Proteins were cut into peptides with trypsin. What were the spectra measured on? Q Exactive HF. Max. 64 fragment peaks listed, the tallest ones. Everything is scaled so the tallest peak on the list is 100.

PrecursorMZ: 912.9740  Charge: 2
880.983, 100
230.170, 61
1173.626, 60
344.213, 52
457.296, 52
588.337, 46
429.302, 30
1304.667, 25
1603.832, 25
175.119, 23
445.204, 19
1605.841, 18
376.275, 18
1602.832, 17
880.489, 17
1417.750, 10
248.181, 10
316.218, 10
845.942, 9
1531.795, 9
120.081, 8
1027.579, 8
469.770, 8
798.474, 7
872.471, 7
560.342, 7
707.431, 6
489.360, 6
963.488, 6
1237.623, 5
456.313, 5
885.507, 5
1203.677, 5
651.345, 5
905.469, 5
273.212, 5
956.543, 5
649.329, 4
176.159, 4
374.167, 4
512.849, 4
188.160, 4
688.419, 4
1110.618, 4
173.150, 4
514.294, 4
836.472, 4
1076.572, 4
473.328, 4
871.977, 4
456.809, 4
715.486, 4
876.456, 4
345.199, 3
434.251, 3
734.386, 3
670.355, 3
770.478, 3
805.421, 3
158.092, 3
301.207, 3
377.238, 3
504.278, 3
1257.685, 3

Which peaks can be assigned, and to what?
120.081: F immonium, 158.092: y1-NH3, 175.119: y1, 230.170: cleaved tag, 316.218: a1, 344.213: b1, 374.167: y3-NH3, 429.302: a2, 457.296: b2, 504.278: y4, 560.342: a3, 588.337: b3, 651.345: y5, 734.386: y6-CH4SO, 770.478: a5, 798.474: b5, 805.421: y7-CH4SO, 876.456: y8-CH4SO, 880.983: parent-CH4SO 2+, 885.507: b6, 956.543: b7, 963.488: y9-CH4SO, 1027.579: b8, 1076.572: y10-CH4SO, 1110.618: b9-CH4SO, 1173.626: y11-CH4SO, 1237.623: y11, 1257.685: b10-CH4SO, 1304.667: b10-NH3, 1417.750: b11-NH3

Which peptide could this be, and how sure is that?
#1 [+229.1629]-NIMPLSAAM[+15.9949]FLSER	0.99

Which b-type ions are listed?
b1, b2, b3, b5, b6, b7 and b8.